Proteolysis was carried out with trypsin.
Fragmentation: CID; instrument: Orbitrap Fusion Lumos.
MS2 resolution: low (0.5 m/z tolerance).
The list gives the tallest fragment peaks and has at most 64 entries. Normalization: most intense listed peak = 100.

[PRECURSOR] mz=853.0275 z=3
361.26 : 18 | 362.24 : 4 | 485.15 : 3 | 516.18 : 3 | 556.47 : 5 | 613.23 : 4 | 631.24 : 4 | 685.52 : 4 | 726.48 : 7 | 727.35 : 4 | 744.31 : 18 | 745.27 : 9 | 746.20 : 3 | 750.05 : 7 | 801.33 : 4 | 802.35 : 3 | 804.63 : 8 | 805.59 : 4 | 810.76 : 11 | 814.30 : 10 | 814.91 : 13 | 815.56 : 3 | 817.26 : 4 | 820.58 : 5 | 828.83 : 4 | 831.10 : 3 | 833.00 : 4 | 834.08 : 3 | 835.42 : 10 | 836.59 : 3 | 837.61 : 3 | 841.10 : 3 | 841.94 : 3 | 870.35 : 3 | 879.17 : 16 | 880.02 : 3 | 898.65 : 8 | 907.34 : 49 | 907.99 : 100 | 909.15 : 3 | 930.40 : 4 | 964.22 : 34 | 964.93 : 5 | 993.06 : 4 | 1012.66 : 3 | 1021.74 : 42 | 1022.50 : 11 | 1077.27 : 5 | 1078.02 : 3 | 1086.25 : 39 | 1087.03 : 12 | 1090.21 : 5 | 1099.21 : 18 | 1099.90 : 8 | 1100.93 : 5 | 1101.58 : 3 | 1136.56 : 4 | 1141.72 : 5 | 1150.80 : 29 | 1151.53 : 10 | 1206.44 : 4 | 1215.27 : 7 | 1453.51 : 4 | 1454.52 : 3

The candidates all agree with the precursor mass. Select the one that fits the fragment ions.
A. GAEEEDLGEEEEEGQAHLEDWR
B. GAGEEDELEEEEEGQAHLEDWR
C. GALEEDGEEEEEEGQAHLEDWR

Option A, GAEEEDLGEEEEEGQAHLEDWR. Matching the b and y ions to the spectrum gives 18 for A, 10 for B and 10 for C.

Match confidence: confident, 99%
Ion assignments: 361.26: y2; 362.24: y2 13C; 516.18: b5; 613.23: b6-H2O; 631.24: b6; 685.52: y11++; 744.31: b7; 745.27: b7 13C; 750.05: y12++; 801.33: b8; 810.76: y20+++; 814.30: y13++; 879.17: y14++; 898.65: y15-H2O++; 907.34: y15++; 930.40: b9; 964.22: y16++; 1021.74: y17++; 1086.25: y18++; 1099.21: b20++; 1150.80: y19++; 1215.27: y20++